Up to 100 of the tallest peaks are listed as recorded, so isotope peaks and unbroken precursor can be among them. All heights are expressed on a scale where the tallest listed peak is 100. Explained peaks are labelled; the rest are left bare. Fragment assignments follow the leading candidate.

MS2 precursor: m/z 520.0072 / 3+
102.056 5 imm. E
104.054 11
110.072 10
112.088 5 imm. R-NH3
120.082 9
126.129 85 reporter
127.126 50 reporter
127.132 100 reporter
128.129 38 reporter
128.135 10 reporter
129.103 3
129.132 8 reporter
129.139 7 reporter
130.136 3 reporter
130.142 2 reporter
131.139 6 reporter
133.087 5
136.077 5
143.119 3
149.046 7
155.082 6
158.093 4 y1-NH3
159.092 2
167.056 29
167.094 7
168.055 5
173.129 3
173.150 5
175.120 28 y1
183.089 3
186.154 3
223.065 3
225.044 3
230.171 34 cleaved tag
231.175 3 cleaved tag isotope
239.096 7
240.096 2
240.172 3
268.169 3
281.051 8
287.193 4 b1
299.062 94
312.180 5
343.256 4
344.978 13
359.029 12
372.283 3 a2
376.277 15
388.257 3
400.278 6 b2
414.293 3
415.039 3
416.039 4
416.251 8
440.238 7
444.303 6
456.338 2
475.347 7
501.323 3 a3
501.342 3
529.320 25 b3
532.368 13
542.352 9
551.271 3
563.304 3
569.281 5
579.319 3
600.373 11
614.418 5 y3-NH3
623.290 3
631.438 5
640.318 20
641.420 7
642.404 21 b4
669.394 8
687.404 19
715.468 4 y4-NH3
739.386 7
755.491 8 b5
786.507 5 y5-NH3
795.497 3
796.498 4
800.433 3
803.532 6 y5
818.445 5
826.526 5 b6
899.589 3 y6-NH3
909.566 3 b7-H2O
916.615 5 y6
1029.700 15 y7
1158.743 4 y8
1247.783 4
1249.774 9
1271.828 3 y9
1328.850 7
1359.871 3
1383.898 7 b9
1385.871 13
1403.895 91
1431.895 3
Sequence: (+229.16)-GLEILATVK(+229.16)R [0.99]
Modifications: a TMT 6/10/11-plex tag on the N-terminus and a TMT 6/10/11-plex tag on K9
Calculated mass: 1557.0020 Da
Precursor mass error: -1.4 ppm
Share of listed intensity explained: 47%
From protein: 2-dehydro-3-deoxyphosphooctonate aldolase (kdsA, Q0KCE4)
Protein positions: 72-81
Organism: Cupriavidus necator
Stretches of unproven order: T7-K9

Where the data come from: The sample is from Cupriavidus necator H16. Conditions of this sample: strain: H16; material: cells. Peptides were generated by digestion with trypsin. The instrument used was Q Exactive. Charge deconvolution was applied to those fragments whose charge was readable.